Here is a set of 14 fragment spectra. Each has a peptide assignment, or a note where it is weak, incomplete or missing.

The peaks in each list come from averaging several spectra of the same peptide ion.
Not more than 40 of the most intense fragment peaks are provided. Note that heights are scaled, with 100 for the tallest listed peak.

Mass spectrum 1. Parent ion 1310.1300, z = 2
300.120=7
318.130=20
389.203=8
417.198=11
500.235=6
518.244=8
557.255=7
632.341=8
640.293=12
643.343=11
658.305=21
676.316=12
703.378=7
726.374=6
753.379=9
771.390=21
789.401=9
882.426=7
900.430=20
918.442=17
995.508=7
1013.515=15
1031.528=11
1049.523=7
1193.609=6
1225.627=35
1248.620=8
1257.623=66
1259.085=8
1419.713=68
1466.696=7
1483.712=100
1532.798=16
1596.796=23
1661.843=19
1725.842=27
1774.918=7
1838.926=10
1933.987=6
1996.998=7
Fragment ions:
643.343 y6
318.130 b3
417.198 b4
518.244 b5
676.316 b7
789.401 b8
918.442 b9
1031.528 b10
1257.623 b12
300.120 b3-18
500.235 b5-18
557.255 b6-18
658.305 b7-18
771.390 b8-18
900.430 b9-18
1013.515 b10-18
389.203 a4
Candidate: TTDVTGTIELPEGVEM[+15.9949]VM[+57.0215]PGDNIK
How sure: more likely than not, 75%
Runners-up: TTDVTGTIELPE[+57.0215]GVEM[+15.9949]VMPGDNIK, less likely, 10%
Localization is not certain.

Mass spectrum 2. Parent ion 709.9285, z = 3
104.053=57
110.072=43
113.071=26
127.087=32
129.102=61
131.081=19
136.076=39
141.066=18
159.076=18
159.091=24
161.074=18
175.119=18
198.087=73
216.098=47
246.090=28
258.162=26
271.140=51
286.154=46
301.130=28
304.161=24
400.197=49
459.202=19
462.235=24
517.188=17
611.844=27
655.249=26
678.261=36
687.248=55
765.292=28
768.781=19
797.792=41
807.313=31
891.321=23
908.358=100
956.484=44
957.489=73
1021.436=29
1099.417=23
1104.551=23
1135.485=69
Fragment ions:
1099.417 y11
687.248 y14(2+)
768.781 y15(2+)
891.321 y18(2+)
159.076 b2
216.098 b3
655.249 y14-64(2+)
141.066 b2-18
198.087 b3-18
517.188 b6-18
131.081 a2
246.090 int. GMG
104.053 Imm-M
110.072 Imm-H
136.076 Imm-Y
159.091 Imm-W
Candidate: GTGMGMGYGGC[+57.0215]GGGGHMGM[+15.9949]GHW
How sure: about even, 45%
Runners-up: GTGMGMGYGGC[+57.0215]GGGGHM[+15.9949]GMGHW, less likely, 35%
Localization is not certain.

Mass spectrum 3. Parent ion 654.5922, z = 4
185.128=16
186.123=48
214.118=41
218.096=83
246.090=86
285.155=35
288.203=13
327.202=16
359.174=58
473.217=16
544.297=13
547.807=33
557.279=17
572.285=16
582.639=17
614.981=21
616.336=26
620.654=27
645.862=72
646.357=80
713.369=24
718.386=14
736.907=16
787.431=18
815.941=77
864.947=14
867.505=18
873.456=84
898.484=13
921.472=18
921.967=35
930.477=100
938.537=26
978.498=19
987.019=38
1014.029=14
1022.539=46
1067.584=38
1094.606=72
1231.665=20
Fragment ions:
557.279 y5
713.369 y7
873.456 y16(2+)
582.639 y16(3+)
930.477 y17(2+)
620.654 y17(3+)
987.019 y18(2+)
1022.539 y19(2+)
246.090 b2
359.174 b3
473.217 b4
572.285 b5
864.947 y16-17(2+)
921.472 y17-18(2+)
921.967 y17-17(2+)
978.498 y18-17(2+)
1014.029 y19-17(2+)
218.096 a2
544.297 a5
185.128 int. AL
186.123 int. NV-28
214.118 int. NV
285.155 int. NVA
327.202 int. INV
Candidate: NMINVALNNGTLQHPVK[+58.0055]GVHTGSR
How sure: highly likely, 90%
Elemental formula: C110H183N37O35S
Theoretical neutral mass: 2614.3398 Da
Bond coverage: 9 of 23
Protein match: Small ribosomal subunit protein uS5 (rpsE, P0A7W1)

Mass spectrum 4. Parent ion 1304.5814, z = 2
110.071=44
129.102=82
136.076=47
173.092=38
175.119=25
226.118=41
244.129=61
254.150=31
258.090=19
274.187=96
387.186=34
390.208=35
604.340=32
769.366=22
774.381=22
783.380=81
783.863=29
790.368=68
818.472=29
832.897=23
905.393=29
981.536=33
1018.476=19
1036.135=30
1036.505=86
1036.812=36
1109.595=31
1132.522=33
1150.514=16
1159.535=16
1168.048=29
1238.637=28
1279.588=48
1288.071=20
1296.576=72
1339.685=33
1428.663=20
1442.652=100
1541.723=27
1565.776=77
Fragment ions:
175.119 y1
274.187 y2
790.368 y7
905.393 y8
1018.476 y9
1132.522 y10
1279.588 y11
1442.652 y12
1541.723 y13
258.090 b2
110.071 Imm-H
136.076 Imm-Y
Candidate: PC[+57.0215]PVNM[+15.9949]TNHVYFNLDGEQSDVR
How sure: highly likely, 85%
Elemental formula: C110H166N32O38S2
Theoretical neutral mass: 2607.1482 Da
Bond coverage: 10 of 21
Protein match: Aldose 1-epimerase (galM, P0A9C3)

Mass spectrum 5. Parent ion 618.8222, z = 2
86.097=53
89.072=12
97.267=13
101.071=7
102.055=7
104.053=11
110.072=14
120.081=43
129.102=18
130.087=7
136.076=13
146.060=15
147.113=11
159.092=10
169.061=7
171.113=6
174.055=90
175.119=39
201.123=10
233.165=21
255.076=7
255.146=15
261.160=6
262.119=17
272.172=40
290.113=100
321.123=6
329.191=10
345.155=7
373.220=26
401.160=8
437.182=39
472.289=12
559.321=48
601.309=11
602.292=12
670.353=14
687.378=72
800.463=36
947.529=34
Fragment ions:
175.119 y1
272.172 y2
373.220 y3
472.289 y4
559.321 y5
687.378 y6
800.463 y7
947.529 y8
290.113 b2
437.182 b3
255.146 y2-17
670.353 y6-17
262.119 a2
201.123 int. VT
233.165 int. FI-28
261.160 int. FI
86.097 Imm-L/I
101.071 Imm-Q
120.081 Imm-F
159.092 Imm-W
Candidate: AW[+31.9898]FIQSVTPR
How sure: almost certain, 99%
Elemental formula: C57H85N15O16
Theoretical neutral mass: 1235.6299 Da
Bond coverage: 8 of 9
Protein match: Uncharacterized tRNA/rRNA methyltransferase YfiF (yfiF, P0AGJ5)

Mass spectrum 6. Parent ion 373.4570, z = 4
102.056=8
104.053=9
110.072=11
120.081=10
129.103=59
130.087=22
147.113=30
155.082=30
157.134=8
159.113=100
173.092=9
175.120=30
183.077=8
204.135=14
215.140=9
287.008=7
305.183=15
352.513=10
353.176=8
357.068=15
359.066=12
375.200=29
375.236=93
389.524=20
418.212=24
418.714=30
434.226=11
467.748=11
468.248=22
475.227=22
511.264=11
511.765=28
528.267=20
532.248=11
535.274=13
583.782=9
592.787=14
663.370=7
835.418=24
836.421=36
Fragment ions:
147.113 y1
204.135 y2
305.183 y3
434.226 y4
535.274 y5
663.370 y6
835.418 y8
418.212 y8(2+)
467.748 y9(2+)
511.264 y10(2+)
129.103 y1-18
130.087 y1-17
102.056 a1
215.140 a2
Candidate: EIKVSVGDKTETGK
How sure: almost certain, 99%
Elemental formula: C63H111N17O24
Theoretical neutral mass: 1489.7988 Da
Bond coverage: 9 of 13

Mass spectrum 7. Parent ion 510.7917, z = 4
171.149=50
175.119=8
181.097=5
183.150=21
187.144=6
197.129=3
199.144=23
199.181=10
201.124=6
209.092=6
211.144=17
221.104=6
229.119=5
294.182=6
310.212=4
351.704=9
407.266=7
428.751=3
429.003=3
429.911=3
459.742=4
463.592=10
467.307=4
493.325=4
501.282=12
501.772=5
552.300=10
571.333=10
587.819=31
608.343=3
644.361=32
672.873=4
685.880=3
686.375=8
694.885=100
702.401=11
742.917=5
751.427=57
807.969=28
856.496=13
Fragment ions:
175.119 y1
702.401 y6
351.704 y6(2+)
459.742 y8(2+)
429.003 y15(4+)
199.144 b2
686.375 y12-18(2+)
742.917 y13-18(2+)
171.149 a2
Candidate: VVEPLITLAK[+58.0055]TDSVANRR
How sure: about even, 60%

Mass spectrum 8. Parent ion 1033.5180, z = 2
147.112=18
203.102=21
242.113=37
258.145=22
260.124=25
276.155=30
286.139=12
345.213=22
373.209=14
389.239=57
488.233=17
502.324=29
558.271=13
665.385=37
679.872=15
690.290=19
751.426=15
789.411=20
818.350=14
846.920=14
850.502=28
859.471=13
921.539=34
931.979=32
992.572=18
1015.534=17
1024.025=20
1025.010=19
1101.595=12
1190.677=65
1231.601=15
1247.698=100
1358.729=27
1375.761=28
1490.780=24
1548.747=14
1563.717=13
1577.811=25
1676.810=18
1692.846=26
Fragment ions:
147.112 y1
276.155 y2
389.239 y3
502.324 y4
665.385 y5
203.102 b2
260.124 b3
373.209 b4
488.233 b5
690.290 b7
818.350 b8
258.145 y2-18
1358.729 y12-18
679.872 y12-18(2+)
1676.810 y15-17
242.113 b3-18
345.213 a4
1025.010 p-17(2+)
286.139 int. GLD
Candidate: TTGLDSDQGPTAAK[+58.0055]YILEK
How sure: almost certain, 99%
Elemental formula: C89H144N22O34
Theoretical neutral mass: 2065.0215 Da
Bond coverage: 11 of 18
Protein match: Leu/Ile/Val-binding protein (livJ, P0AD96)

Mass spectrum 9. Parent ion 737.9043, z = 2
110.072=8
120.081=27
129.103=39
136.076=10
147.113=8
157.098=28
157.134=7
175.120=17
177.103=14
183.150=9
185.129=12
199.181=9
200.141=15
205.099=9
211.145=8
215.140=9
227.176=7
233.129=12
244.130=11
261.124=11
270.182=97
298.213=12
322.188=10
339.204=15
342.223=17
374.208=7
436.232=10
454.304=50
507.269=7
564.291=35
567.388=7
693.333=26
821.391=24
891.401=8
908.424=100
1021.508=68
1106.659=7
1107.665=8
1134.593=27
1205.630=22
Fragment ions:
175.120 y1
322.188 y2
436.232 y3
507.269 y4
564.291 y5
693.333 y6
821.391 y7
908.424 y8
1021.508 y9
1134.593 y10
1205.630 y11
157.098 b1
270.182 b2
454.304 b4
567.388 b5
891.401 y8-17
129.103 a1
157.134 int. IA-28
185.129 int. IA
199.181 int. LL-28
227.176 int. LL
298.213 int. IAL
120.081 Imm-F
Candidate: [+43.0058]-LIALLSQEGANFR
How sure: almost certain, 99%
Elemental formula: C65H107N19O20
Theoretical neutral mass: 1473.7940 Da
Bond coverage: 12 of 12

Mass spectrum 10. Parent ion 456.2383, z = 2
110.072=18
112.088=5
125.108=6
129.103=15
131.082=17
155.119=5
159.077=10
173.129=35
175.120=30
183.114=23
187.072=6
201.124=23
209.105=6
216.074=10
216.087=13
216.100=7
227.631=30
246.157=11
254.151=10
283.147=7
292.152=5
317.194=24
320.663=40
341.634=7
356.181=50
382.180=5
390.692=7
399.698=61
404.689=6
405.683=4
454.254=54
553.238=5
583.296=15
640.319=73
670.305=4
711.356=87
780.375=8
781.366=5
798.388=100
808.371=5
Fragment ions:
175.120 y1
246.157 y2
317.194 y3
454.254 y4
227.631 y4(2+)
583.296 y5
292.152 y5(2+)
640.319 y6
320.663 y6(2+)
711.356 y7
356.181 y7(2+)
798.388 y8
399.698 y8(2+)
201.124 b2
283.147 y5-18(2+)
780.375 y8-18
781.366 y8-17
390.692 y8-18(2+)
183.114 b2-18
254.151 b3-18
173.129 a2
131.082 int. SA-28
159.077 int. SA
187.072 int. GE
209.105 int. HA
216.100 int. SAG
110.072 Imm-H
112.088 Imm-R-17
Candidate: LSAGEHAAR
How sure: almost certain, 99%
Elemental formula: C37H62N14O13
Theoretical neutral mass: 910.4621 Da
Bond coverage: 8 of 8

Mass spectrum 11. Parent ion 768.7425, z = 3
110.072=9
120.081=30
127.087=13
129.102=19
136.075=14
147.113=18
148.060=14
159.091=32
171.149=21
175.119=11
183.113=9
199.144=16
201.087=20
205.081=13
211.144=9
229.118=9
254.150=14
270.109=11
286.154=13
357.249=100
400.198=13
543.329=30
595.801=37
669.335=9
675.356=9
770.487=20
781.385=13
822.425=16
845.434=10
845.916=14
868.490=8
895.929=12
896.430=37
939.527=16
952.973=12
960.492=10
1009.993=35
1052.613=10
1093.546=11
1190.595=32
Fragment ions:
175.119 y1
845.434 y15(2+)
960.492 y17(2+)
286.154 y2-17
183.113 b2-18
254.150 b3-18
110.072 Imm-H
Candidate: LSALTEASEIIVMQHGHIAQR
How sure: about even, 60%

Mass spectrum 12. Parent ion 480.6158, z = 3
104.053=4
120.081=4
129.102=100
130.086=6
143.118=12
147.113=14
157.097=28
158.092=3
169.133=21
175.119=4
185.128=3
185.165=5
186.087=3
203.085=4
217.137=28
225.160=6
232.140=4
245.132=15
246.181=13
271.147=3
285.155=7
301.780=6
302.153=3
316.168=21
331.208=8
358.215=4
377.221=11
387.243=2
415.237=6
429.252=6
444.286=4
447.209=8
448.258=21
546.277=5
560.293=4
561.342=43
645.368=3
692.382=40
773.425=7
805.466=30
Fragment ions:
175.119 y1
232.140 y2
331.208 y3
645.368 y6
773.425 y8
285.155 b3
158.092 y1-17
143.118 a2
Candidate: GLNAVVIGASNIVGR
How sure: highly likely, 90%
Elemental formula: C62H110N20O19
Theoretical neutral mass: 1438.8256 Da
Bond coverage: 6 of 14
Protein match: Bifunctional protein FolD (folD, P24186)

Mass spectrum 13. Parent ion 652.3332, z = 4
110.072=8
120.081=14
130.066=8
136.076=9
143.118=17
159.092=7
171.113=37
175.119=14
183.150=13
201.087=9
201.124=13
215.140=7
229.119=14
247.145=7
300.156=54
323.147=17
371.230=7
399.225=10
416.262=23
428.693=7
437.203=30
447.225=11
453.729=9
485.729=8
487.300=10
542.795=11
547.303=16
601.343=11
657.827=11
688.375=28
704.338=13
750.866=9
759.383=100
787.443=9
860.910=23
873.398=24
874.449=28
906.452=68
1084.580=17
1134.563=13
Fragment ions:
175.119 y1
416.262 y4
487.300 y5
601.343 y6
688.375 y7
787.443 y8
229.119 b2
657.827 b12(2+)
750.866 b13(2+)
860.910 b15(2+)
201.124 a2
323.147 int. QHG
110.072 Imm-H
136.076 Imm-Y
159.092 Imm-W
Candidate: EVLEHEIAQHGAWYGVVSNAGIAR
How sure: highly likely, 90%
Elemental formula: C116H176N34O35
Theoretical neutral mass: 2605.3037 Da
Bond coverage: 10 of 23

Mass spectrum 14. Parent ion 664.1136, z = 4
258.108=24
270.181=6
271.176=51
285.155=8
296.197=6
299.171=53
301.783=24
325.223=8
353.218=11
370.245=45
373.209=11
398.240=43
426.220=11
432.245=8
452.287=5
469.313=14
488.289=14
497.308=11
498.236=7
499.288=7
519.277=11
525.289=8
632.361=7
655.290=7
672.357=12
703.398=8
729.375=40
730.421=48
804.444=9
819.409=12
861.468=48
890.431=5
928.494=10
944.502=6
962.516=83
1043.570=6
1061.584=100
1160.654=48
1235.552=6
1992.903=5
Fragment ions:
432.245 y4
519.277 y5
632.361 y6
703.398 y7
804.444 y8
861.468 y9
962.516 y10
1061.584 y11
1160.654 y12
944.502 y10-18
1043.570 y11-18
270.181 int. GLV
299.171 int. GAGL
373.209 int. TALS
Candidate: LAIDRAFT[+79.9663]VKGAGLVVTGTALSGEVK
How sure: highly likely, 90%
Elemental formula: C115H198N31O38P
Theoretical neutral mass: 2652.4252 Da
Bond coverage: 9 of 25
Protein match: Selenocysteine-specific elongation factor (selB, P14081)

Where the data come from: The sample was taken from Escherichia coli. Tandem mass spectra were obtained by HCD.